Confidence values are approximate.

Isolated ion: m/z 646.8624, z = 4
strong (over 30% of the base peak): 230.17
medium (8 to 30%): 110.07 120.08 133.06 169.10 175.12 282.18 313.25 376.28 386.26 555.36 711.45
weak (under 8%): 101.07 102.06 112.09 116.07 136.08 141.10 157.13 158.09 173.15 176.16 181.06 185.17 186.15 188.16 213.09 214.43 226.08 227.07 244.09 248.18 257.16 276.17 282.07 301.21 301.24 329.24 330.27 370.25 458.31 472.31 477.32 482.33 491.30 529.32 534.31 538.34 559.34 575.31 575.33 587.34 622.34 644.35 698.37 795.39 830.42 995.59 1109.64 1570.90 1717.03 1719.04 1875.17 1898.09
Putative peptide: DQDNK[+229.1629]IAIK[+229.1629]NC[+57.0215]DGVPALVR
Assignment confidence: 90%
Competing matches: -
PTMs: a TMT 6/10/11-plex tag on K5, a TMT 6/10/11-plex tag on K9 and carbamidomethylation on C11
Intensity explained: 50%
Bonds covered: 8 of 18
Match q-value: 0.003
Stretches of unproven order: D1-Q2, D3-K5, I6-A7, I8-D12, A16-V18
Fragment ions:
101.07: imm. Q
112.09: imm. R-17
158.09: y1-17
175.12: y1
226.08: b2-18
227.07: b2-17
230.17: cleaved tag
244.09: b2
257.16: y2-17
282.18: int. PAL
370.25: y3-17
458.31: y4
538.34: y5-17
555.36: y5
587.34: int. DNK[+229.1629]
644.35: b13(3+)
711.45: y7
830.42: b5
1570.90: y12

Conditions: Derived from Homo sapiens. Experimental condition: strain: iPSC line with NKX2-1 GFP and SFTPC tdTomato reporters; material: iPSC-derived alveolar epithelial type 2 cells; genotype: doxycycline-inducible KRAS G12D in AAVS1; extract: whole proteome; tmt mix: doxycycline vs vehicle. Proteins were digested with trypsin. Tandem mass spectra were obtained on Q Exactive HF-X. Fragment peaks have been charge-reduced to 1+ wherever their charge could be determined.